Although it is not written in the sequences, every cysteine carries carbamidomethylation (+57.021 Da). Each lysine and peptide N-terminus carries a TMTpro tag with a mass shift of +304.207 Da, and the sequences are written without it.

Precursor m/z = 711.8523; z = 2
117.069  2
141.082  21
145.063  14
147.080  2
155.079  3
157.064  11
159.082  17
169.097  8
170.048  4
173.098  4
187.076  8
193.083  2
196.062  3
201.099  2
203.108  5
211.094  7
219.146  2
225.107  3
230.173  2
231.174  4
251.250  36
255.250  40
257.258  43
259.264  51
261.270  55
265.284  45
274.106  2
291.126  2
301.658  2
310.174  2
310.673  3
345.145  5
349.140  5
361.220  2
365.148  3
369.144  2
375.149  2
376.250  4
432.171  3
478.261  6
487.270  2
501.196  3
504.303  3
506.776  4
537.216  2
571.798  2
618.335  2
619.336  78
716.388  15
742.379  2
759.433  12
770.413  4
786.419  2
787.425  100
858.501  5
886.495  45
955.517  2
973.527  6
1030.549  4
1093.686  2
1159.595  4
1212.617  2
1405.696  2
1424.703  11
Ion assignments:
787.425: b5
619.336: b3
886.495: b6
716.388: b4
759.433: a5
973.527: b7
858.501: a6
1159.595: b9
1030.549: b8
376.250: b1
504.303: b2
432.171: y5-H2O
193.083: y2
955.517: b7-H2O
1212.617: b10-H2O
537.216: y6
375.149: y4-H2O
Best hit: AQDPAVSGEASS
Est. probability: 0.99
Precursor mass error: -4.1 ppm
Observed mass: 1421.690 Da
Residues the ladder does not order: none

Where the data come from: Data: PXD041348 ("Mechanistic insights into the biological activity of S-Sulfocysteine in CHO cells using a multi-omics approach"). Sampled organism(s): Cricetulus griseus. Digestion enzyme: trypsin. The instrument was timsTOF Pro.